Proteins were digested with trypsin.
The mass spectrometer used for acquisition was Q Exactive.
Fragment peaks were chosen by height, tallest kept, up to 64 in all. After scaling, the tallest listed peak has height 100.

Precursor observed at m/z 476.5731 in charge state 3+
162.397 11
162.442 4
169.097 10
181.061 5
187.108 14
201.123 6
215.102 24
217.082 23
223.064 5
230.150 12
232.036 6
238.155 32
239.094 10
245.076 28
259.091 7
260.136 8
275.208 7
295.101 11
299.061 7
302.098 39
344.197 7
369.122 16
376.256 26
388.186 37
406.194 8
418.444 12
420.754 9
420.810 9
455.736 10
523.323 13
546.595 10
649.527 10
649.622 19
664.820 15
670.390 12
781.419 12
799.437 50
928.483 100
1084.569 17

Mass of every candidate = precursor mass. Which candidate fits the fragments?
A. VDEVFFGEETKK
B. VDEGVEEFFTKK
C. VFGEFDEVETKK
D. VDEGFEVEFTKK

Chosen: B (VDEGVEEFFTKK). b and y ions matched to peaks: 5 for A, 9 for B, 3 for C and 6 for D.

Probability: 99%
Fragment assignments:
275.208  y(2)
376.256  y(3)
523.323  y(4)
670.390  y(5)
799.437  y(6)
928.483  y(7)
1084.569  y(9)
664.820  y(11)++
215.102  b(2)
781.419  y(6)-H2O
455.736  y(7)-H2O++
187.108  a(2)
217.082  int DE-CO
230.150  int TK
245.076  int DE
259.091  int EE
302.098  int DEG